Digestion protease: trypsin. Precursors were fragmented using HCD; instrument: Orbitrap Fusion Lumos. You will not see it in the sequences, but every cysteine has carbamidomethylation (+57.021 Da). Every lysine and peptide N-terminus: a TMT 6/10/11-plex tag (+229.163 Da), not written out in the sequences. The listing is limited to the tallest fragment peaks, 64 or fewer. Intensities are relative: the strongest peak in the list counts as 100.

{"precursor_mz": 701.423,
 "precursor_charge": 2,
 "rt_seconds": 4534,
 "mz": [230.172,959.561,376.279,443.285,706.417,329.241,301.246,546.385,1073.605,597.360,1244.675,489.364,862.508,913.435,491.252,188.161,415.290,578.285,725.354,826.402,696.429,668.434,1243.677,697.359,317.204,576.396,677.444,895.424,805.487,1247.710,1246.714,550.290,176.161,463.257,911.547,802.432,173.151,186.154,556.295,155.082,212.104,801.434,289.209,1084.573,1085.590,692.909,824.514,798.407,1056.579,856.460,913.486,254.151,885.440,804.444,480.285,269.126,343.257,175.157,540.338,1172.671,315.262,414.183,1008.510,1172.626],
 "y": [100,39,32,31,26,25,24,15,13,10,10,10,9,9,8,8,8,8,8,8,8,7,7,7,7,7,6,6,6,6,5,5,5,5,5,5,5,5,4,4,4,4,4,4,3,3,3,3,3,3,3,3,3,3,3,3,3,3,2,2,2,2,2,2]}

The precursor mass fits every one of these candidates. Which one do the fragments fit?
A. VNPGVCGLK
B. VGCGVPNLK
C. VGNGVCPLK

(A)

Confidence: 99%
Assigned peaks:
155.082	internal PG
212.104	internal NP
230.172	whole tag
254.151	internal PGV
269.126	internal NPG
301.246	a1
329.241	b1
376.279	y1
414.183	internal PGVC
415.290	a2
443.285	b2
480.285	y7++
489.364	y2
540.338	b3
546.385	y3
597.360	b4
668.434	a5
692.909	parent-NH3++
696.429	b5
706.417	y4
805.487	y5
856.460	b6
862.508	y6
913.486	b7
959.561	y7
1056.579	y8-NH3
1073.605	y8